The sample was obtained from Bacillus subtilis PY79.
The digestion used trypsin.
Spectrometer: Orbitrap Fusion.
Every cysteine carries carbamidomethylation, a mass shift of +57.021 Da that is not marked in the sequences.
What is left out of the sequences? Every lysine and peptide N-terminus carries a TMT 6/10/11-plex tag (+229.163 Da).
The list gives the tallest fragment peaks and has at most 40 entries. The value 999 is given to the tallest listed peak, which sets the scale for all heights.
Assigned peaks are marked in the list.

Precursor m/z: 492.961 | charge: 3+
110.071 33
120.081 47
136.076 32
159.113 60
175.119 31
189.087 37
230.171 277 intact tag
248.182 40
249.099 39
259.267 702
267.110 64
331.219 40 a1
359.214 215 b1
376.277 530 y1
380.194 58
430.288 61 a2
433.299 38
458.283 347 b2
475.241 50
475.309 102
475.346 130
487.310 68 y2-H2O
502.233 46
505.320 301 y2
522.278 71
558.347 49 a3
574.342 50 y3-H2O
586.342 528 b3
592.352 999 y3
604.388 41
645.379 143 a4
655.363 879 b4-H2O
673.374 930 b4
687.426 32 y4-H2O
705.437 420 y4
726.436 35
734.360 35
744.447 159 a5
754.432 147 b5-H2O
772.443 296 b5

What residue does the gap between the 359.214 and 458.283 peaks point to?
Observed 99.069, residue mass 99.068, matched to valine (V).

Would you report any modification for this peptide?
The answer is no.

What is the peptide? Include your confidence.
EVQSVISEK
How sure: 0.99
Alternatives: none

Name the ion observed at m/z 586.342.
Ion: b3. m/z: 586.342. Corresponds to the first 3 residues (EVQ), charge 1+.

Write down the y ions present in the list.
y1, y2, y3 and y4.

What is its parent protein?
Signal recognition particle receptor FtsY (ftsY, P51835), residues 90 to 98.

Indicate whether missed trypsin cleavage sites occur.
No, none.